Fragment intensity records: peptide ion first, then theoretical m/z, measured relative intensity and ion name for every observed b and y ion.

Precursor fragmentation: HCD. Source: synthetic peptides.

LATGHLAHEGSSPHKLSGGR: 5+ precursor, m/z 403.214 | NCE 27
- 175.119 (0.05) y1,
- 185.128 (0.18) b2,
- 284.500 (0.03) y8(3+),
- 289.162 (0.10) y3,
- 309.190 (0.27) y6(2+),
- 376.194 (0.66) y4,
- 377.720 (0.12) y7(2+),
- 401.222 (0.02) b8(2+),
- 426.246 (0.24) y8(2+),
- 450.229 (0.31) y13(3+),
- 469.762 (0.05) y9(2+),
- 473.908 (0.13) y14(3+),
- 480.257 (0.09) b5,
- 489.278 (1.00) y5,
- 494.254 (0.05) b10(2+),
- 508.595 (0.09) b15(3+),
- 511.602 (0.23) y15(3+),
- 513.278 (0.12) y10(2+),
- 541.789 (0.56) y11(2+),
- 557.289 (0.25) y16(3+),
- 576.296 (0.70) y17(3+),
- 594.308 (0.09) b18(3+),
- 606.310 (0.39) y12(2+),
- 609.978 (0.29) y18(3+),
- 617.373 (0.29) y6,
- 674.839 (0.15) y13(2+),
- 710.358 (0.20) y14(2+),
- 754.432 (0.04) y7,
- 766.900 (0.06) y15(2+),
- 851.485 (0.03) y8

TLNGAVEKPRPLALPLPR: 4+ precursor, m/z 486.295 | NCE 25
- 175.119 (0.01) y1,
- 215.139 (0.08) b2,
- 241.658 (0.06) y4(2+),
- 272.172 (0.03) y2,
- 385.256 (0.01) y3,
- 419.943 (0.01) y11(3+),
- 482.309 (0.13) y4,
- 495.980 (0.01) y13(3+),
- 519.659 (0.02) y14(3+),
- 538.667 (0.09) y15(3+),
- 565.364 (0.06) y10(2+),
- 576.681 (1.00) y16(3+),
- 614.375 (0.18) y17(3+),
- 629.411 (0.03) y11(2+),
- 674.391 (0.10) b13(2+),
- 693.933 (0.08) y12(2+),
- 730.933 (0.05) b14(2+),
- 743.467 (0.07) y13(2+),
- 778.985 (0.02) y14(2+),
- 807.496 (0.02) y15(2+),
- 876.567 (0.01) y8

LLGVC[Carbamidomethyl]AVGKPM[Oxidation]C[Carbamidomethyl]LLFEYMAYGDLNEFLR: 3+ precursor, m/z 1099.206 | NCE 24
- 175.119 (0.20) y1,
- 227.175 (0.11) b2,
- 284.197 (0.13) b3,
- 288.203 (0.15) y2,
- 383.265 (0.11) b4,
- 435.271 (0.20) y3,
- 543.296 (0.06) b5,
- 563.780 (0.03) y9(2+),
- 564.314 (0.10) y4,
- 614.333 (0.12) b6,
- 678.357 (0.19) y5,
- 708.364 (0.06) b13(2+),
- 713.401 (0.25) b7,
- 764.906 (0.06) b14(2+),
- 770.423 (0.05) b8,
- 791.441 (0.15) y6,
- 838.440 (0.05) b15(2+),
- 898.518 (0.12) b9,
- 902.962 (0.19) b16(2+),
- 906.468 (0.26) y7,
- 963.489 (1.00) y8,
- 984.493 (0.17) b17(2+),
- 1050.013 (0.10) b18(2+),
- 1085.532 (0.10) b19(2+),
- 1126.553 (0.66) y9,
- 1197.590 (0.51) y10,
- 1263.597 (0.03) y20(2+),
- 1292.108 (0.03) y21(2+),
- 1302.637 (0.03) b12,
- 1328.630 (0.19) y11,
- 1491.694 (0.09) y12,
- 1528.805 (0.05) b14,
- 1620.736 (0.06) y13,
- 1767.805 (0.03) y14

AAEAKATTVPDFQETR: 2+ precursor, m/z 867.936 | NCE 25
- 143.081 (0.03) b2,
- 175.119 (0.01) y1,
- 272.124 (0.08) b3,
- 276.167 (0.06) y2,
- 343.161 (0.21) b4,
- 405.209 (0.02) y3,
- 471.256 (0.11) b5,
- 542.293 (0.27) b6,
- 643.341 (0.15) b7,
- 680.336 (0.14) y5,
- 696.859 (0.11) y12(2+),
- 732.378 (0.30) y13(2+),
- 744.389 (0.13) b8,
- 795.363 (0.02) y6,
- 796.899 (0.06) y14(2+),
- 843.457 (0.52) b9,
- 892.416 (1.00) y7,
- 991.484 (0.24) y8,
- 1055.537 (0.11) b11,
- 1092.532 (0.24) y9,
- 1193.580 (0.31) y10,
- 1264.617 (0.43) y11,
- 1392.712 (0.05) y12,
- 1459.706 (0.02) b14

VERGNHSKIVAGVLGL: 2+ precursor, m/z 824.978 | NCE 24
- 132.102 (0.02) y1,
- 302.207 (0.07) y3,
- 529.334 (0.04) y6,
- 560.815 (0.07) b10(2+),
- 596.333 (0.15) b11(2+),
- 624.844 (0.26) b12(2+),
- 674.378 (0.90) b13(2+),
- 693.343 (0.08) b6,
- 710.923 (0.04) y14(2+),
- 730.920 (1.00) b14(2+),
- 759.431 (0.30) b15(2+),
- 908.470 (0.05) b8,
- 1021.554 (0.12) b9,
- 1120.622 (0.10) b10,
- 1191.659 (0.07) b11

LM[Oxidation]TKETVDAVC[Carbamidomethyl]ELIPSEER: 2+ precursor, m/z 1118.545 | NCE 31
- 175.119 (0.13) y1,
- 261.127 (0.10) b2,
- 304.162 (0.09) y2,
- 362.174 (0.09) b3,
- 617.289 (1.00) y5,
- 619.312 (0.07) b5,
- 720.360 (0.07) b6,
- 730.373 (0.24) y6,
- 843.457 (0.09) y7,
- 937.962 (0.09) y16(2+),
- 972.500 (0.09) y8,
- 988.486 (0.14) y17(2+),
- 1132.530 (0.26) y9,
- 1231.599 (0.12) y10,
- 1302.636 (0.29) y11,
- 1417.663 (0.41) y12,
- 1617.779 (0.33) y14,
- 1619.802 (0.12) b14,
- 1746.821 (0.23) y15

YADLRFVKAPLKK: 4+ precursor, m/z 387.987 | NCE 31
- 147.113 (0.52) y1,
- 235.108 (0.19) b2,
- 243.176 (0.68) y4(2+),
- 275.208 (0.45) y2,
- 278.694 (0.22) y5(2+),
- 342.742 (0.08) y6(2+),
- 350.135 (0.09) b3,
- 362.910 (0.01) y9(3+),
- 388.292 (0.36) y3,
- 392.276 (0.02) y7(2+),
- 400.604 (0.45) y10(3+),
- 438.947 (0.29) y11(3+),
- 462.626 (0.82) y12(3+),
- 465.810 (0.01) y8(2+),
- 485.345 (1.00) y4,
- 532.798 (0.04) b9(2+),
- 543.861 (0.03) y9(2+),
- 556.382 (0.40) y5,
- 600.403 (0.13) y10(2+),
- 619.320 (0.01) b5,
- 657.916 (0.17) y11(2+),
- 684.477 (0.11) y6,
- 766.388 (0.03) b6,
- 783.545 (0.01) y7,
- 865.457 (0.04) b7

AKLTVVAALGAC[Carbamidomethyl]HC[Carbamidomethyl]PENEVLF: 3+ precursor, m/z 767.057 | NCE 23
- 166.086 (0.22) y1,
- 200.139 (0.04) b2,
- 279.170 (0.49) y2,
- 313.223 (0.01) b3,
- 377.745 (0.02) b8(2+),
- 378.239 (0.01) y3,
- 414.271 (0.01) b4,
- 434.287 (0.02) b9(2+),
- 462.797 (0.01) b10(2+),
- 498.316 (0.01) b11(2+),
- 513.340 (0.04) b5,
- 578.331 (0.01) b12(2+),
- 612.408 (0.05) b6,
- 646.861 (0.01) b13(2+),
- 683.445 (0.03) b7,
- 726.876 (0.04) b14(2+),
- 754.482 (0.07) b8,
- 839.924 (0.14) b16(2+),
- 847.420 (0.02) y7,
- 867.566 (0.08) b9,
- 896.945 (0.17) b17(2+),
- 924.588 (0.02) b10,
- 961.467 (1.00) b18(2+),
- 993.974 (0.01) y18(2+),
- 995.625 (0.02) b11,
- 1011.001 (0.84) b19(2+),
- 1067.543 (0.12) b20(2+),
- 1155.655 (0.01) b12,
- 1292.714 (0.01) b13,
- 1452.745 (0.01) b14

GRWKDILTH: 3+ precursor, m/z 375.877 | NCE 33
- 156.077 (1.00) y1,
- 214.130 (0.37) b2,
- 242.150 (0.02) y4(2+),
- 257.124 (0.39) y2,
- 264.656 (0.01) b4(2+),
- 322.169 (0.19) b5(2+),
- 370.208 (0.19) y3,
- 378.711 (0.03) b6(2+),
- 400.209 (0.08) b3,
- 483.293 (0.05) y4,
- 528.304 (0.14) b4,
- 598.320 (0.04) y5,
- 643.331 (0.24) b5,
- 756.415 (0.03) b6

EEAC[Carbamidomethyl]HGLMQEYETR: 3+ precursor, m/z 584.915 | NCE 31
- 175.119 (0.16) y1,
- 259.092 (0.06) b2,
- 276.167 (0.53) y2,
- 284.640 (0.08) y4(2+),
- 405.209 (0.36) y3,
- 568.273 (0.98) y4,
- 632.293 (0.18) y10(2+),
- 684.241 (0.06) b6,
- 697.315 (1.00) y5,
- 712.308 (0.04) y11(2+),
- 747.827 (0.35) y12(2+),
- 797.325 (0.18) b7,
- 812.348 (0.03) y13(2+),
- 825.374 (0.64) y6,
- 928.365 (0.10) b8,
- 956.414 (0.22) y7,
- 1056.424 (0.03) b9,
- 1126.520 (0.12) y9

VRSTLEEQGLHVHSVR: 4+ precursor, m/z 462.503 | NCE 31
- 175.119 (0.30) y1,
- 222.632 (0.04) b4(2+),
- 256.177 (0.09) b2,
- 274.187 (0.05) y2,
- 299.177 (0.04) y5(2+),
- 343.209 (0.05) b3,
- 343.695 (0.04) b6(2+),
- 361.219 (0.25) y3,
- 367.706 (0.46) y6(2+),
- 408.217 (0.03) b7(2+),
- 424.248 (0.09) y7(2+),
- 444.257 (1.00) b4,
- 452.759 (0.92) y8(2+),
- 496.264 (0.05) b13(3+),
- 498.278 (0.55) y4,
- 502.267 (0.07) y13(3+),
- 516.789 (0.28) y9(2+),
- 557.341 (0.82) b5,
- 581.310 (0.46) y10(2+),
- 597.347 (0.28) y5,
- 645.831 (0.29) y11(2+),
- 686.383 (0.50) b6,
- 702.373 (0.05) y12(2+),
- 734.406 (0.22) y6,
- 815.426 (0.12) b7,
- 904.511 (0.08) y8

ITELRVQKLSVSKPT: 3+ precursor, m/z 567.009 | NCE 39
- 120.066 (0.03) y1,
- 215.139 (0.11) b2,
- 217.118 (1.00) y2,
- 344.182 (0.02) b3,
- 345.213 (0.07) y3,
- 366.219 (0.01) y7(2+),
- 432.245 (0.04) y4,
- 457.266 (0.01) b4,
- 484.798 (0.02) b8(2+),
- 531.314 (0.02) y5,
- 541.340 (0.05) b9(2+),
- 584.856 (0.02) b10(2+),
- 613.367 (0.05) b5,
- 618.346 (0.05) y6,
- 678.422 (0.01) y12(2+),
- 712.435 (0.02) b6,
- 731.430 (0.01) y7,
- 741.954 (0.01) b13(2+),
- 742.943 (0.02) y13(2+),
- 793.467 (0.04) y14(2+),
- 840.494 (0.05) b7,
- 859.525 (0.01) y8,
- 968.589 (0.10) b8,
- 1081.673 (0.01) b9,
- 1168.705 (0.01) b10

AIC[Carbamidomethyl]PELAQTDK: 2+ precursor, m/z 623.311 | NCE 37
- 147.113 (0.08) y1,
- 185.128 (0.25) b2,
- 262.140 (0.12) y2,
- 345.159 (0.15) b3,
- 363.187 (0.19) y3,
- 451.235 (0.28) y8(2+),
- 491.246 (0.17) y4,
- 531.250 (0.14) y9(2+),
- 562.283 (0.41) y5,
- 571.254 (0.07) b5,
- 675.367 (0.34) y6,
- 804.410 (0.24) y7,
- 901.463 (1.00) y8,
- 1061.493 (0.19) y9

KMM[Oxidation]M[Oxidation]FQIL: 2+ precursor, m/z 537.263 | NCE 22
- 132.102 (0.27) y1,
- 245.186 (0.38) y2,
- 415.174 (0.65) b6(2+),
- 471.716 (0.30) b7(2+),
- 701.282 (0.05) b5,
- 829.341 (1.00) b6,
- 942.425 (0.40) b7